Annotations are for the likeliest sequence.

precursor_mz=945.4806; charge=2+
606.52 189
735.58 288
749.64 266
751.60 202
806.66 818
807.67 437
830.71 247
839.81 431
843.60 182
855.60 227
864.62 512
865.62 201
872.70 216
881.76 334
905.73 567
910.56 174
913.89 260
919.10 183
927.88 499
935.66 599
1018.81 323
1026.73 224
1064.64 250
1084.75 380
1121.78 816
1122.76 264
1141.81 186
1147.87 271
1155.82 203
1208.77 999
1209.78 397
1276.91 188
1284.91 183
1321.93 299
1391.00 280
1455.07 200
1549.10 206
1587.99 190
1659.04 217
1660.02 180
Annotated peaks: 606.52 is y6 | 735.58 is y7 +E | 806.66 is y8 +A | 905.73 is y9 +V | 1018.81 is y10 +L | 1147.87 is y11 +E | 1276.91 is y12 +E | 1391.00 is y13 +N | 1549.10 is y15 +GT | 839.81 is y16^2 +E | 872.70 is b8 | 1084.75 is b10 +LV | 1155.82 is b11 +A | 1284.91 is b12 +E | 1455.07 is b14 +AV | 830.71 is y16-H2O^2 | 855.60 is b8-NH3 | 807.67 is y8+i
Proposed sequence: VIEGTNEELVAEAVAM(ox)AK 0.99
Modifications: oxidation on M16; Chemical formula: C80H136N20O30S; Calculated monoisotopic mass: 1888.9452 Da; Precursor error: +0.8 ppm; Protein's organism: Selaginella moellendorffii; Measured neutral mass: 1888.947 Da

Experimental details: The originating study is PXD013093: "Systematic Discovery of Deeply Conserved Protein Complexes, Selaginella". Material from Selaginella moellendorffii was analysed. Recorded for this sample: run type: fraction series; material: green tissue; extract: native protein extract, size exclusion chromatography; fraction: SEC fraction 23. Enzyme: trypsin. Run on Orbitrap Fusion Lumos. MS2 resolution: low (0.5 m/z tolerance).